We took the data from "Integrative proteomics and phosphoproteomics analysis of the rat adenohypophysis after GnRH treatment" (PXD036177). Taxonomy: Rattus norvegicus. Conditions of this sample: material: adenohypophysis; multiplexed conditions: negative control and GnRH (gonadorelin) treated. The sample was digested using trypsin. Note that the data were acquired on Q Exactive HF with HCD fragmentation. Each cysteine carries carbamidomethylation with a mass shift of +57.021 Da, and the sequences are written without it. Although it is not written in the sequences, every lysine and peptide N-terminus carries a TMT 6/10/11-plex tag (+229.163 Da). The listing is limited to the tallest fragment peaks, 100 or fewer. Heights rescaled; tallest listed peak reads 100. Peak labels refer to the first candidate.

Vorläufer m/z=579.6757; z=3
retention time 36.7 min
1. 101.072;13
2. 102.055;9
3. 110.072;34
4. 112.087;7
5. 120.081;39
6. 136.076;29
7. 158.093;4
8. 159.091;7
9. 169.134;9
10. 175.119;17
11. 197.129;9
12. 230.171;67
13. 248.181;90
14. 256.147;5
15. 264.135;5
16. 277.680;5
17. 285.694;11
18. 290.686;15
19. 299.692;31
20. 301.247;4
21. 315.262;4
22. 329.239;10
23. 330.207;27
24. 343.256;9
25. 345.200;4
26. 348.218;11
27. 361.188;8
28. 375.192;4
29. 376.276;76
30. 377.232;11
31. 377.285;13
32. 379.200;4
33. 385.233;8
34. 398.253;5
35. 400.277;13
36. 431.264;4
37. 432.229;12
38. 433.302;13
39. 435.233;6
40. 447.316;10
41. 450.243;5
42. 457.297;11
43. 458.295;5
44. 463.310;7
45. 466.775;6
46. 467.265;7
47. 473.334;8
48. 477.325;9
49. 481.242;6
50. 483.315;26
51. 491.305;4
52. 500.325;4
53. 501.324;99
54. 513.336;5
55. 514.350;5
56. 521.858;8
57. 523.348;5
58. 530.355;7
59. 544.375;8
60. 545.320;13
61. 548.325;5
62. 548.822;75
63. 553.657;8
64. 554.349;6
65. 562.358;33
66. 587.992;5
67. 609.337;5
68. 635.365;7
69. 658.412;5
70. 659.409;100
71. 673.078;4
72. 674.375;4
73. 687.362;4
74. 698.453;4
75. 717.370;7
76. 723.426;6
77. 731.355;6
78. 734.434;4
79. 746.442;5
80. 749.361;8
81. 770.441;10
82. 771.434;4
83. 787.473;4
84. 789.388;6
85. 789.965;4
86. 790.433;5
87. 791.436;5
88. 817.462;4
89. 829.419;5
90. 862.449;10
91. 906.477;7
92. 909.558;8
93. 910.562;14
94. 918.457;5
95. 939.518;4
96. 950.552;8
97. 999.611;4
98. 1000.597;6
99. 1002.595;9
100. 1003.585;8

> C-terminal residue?
It is lysine (K).

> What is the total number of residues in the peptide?
Length: 12 residues.

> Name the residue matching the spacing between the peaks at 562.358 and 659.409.
Delta = 97.051; match: proline (P) (residue mass 97.053).

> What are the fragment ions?
101.072 Q immonium | 159.091 W immonium | 230.171 cleaved tag | 301.247 a1 | 329.239 b1 | 330.207 y3++ | 376.276 y1 | 379.200 int PPPS | 400.277 b2 | 473.334 a3 | 481.242 int PPSAQ | 483.315 b3-H2O | 501.324 b3 | 562.358 y2 | 659.409 y3 | 770.441 y4-NH3 | 787.473 y4 | 950.552 b8

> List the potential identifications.
VATPPPSAQPWK [secure]

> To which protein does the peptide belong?
Tensin 2 (Tns2, A0A8I6AQ81), residues 1225 to 1236.

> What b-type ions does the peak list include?
b1, b2, b3 and b8.

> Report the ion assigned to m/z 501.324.
Peak m/z 501.324 -> b3: the first 3 residues (VAT), charge 1+.